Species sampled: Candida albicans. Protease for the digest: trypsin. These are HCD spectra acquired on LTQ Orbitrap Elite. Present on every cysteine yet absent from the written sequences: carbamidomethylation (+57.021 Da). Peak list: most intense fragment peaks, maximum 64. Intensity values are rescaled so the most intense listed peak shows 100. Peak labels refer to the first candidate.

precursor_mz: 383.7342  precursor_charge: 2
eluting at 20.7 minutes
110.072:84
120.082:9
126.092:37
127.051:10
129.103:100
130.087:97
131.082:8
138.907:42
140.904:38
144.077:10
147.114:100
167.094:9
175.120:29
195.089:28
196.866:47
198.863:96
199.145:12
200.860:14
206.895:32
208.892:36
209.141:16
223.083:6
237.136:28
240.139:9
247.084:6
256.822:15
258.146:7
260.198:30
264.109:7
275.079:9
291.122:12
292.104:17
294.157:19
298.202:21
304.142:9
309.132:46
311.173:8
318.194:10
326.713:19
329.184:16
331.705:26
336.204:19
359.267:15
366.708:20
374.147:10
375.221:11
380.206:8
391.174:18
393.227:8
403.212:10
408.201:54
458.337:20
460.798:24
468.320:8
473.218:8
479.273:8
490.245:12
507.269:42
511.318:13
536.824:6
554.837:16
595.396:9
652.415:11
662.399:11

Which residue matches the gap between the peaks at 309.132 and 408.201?
Observed difference: 99.069. Matching residue: valine (V). Residue mass: 99.068.

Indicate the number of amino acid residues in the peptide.
The peptide has 7 residues.

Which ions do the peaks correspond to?
imm. H 110.072
y1-18 129.103
y1-17 130.087
a2 144.077
y1 147.114
int GH-28 167.094
int GH 195.089
int VV 199.145
int HV-28 209.141
int HV 237.136
y2 260.198
b3-18 291.122
b3-17 292.104
int GHV 294.157
y5^2+ 298.202
b3 309.132
y6^2+ 326.713
int HVV 336.204
y3 359.267
precursor-17^2+ 375.221
a4 380.206
b4-17 391.174
int GHVV 393.227
b4 408.201
y4 458.337
a5 479.273
b5-17 490.245
b5 507.269
y5 595.396
y6 652.415

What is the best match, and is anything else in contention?
1) NGHVVIK: 99%

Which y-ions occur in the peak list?
y1, y2, y3, y4, y5 and y6.

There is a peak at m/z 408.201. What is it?
You are looking at b4 at m/z 408.201, which corresponds to the first 4 residues (NGHV), charge 1+.

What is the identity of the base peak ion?
The peak at m/z 147.114 belongs to y1, i.e. the last residue (K), charge 1+.

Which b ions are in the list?
b3, b4 and b5.